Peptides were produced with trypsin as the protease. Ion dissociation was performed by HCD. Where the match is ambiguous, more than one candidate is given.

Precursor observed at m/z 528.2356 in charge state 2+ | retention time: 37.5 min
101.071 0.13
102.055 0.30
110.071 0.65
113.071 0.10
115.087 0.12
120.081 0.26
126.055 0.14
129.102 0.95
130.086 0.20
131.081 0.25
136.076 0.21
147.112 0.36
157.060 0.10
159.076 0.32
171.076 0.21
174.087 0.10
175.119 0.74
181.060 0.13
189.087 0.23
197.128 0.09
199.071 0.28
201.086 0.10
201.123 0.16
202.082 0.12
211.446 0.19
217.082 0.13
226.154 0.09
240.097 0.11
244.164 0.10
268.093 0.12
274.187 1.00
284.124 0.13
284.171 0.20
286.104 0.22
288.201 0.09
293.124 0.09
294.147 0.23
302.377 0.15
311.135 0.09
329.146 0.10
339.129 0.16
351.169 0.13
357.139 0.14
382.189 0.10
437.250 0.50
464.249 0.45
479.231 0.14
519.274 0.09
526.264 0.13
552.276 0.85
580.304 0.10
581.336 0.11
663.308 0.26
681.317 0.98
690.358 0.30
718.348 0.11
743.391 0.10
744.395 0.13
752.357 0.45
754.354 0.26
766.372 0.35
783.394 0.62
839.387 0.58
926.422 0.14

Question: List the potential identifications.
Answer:
  ESSAEDYVR (secure)

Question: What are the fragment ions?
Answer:
a1 102.055
int. SA-28 131.081
immonium Y 136.076
int. SA 159.076
y1 175.119
a2 189.087
b2-18 199.071
int. AE 201.086
b2 217.082
y2 274.187
b3-18 286.104
b4-18 357.139
y3 437.250
y4 552.276
y5-18 663.308
y5 681.317
y6 752.357
y7 839.387
y8 926.422

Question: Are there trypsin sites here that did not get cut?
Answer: Count: 0.

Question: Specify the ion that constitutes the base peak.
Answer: Ion: y2. m/z: 274.187. Corresponds to the last 2 residues (VR), charge 1+.

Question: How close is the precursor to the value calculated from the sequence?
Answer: -0.1 ppm, based on a calculated m/z of 528.2356.

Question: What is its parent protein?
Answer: Glutamate receptor ionotropic, NMDA 3A (Grin3a, A2AIR5, Mus musculus), residues 799 to 807; number of other genes with the same peptide: 1.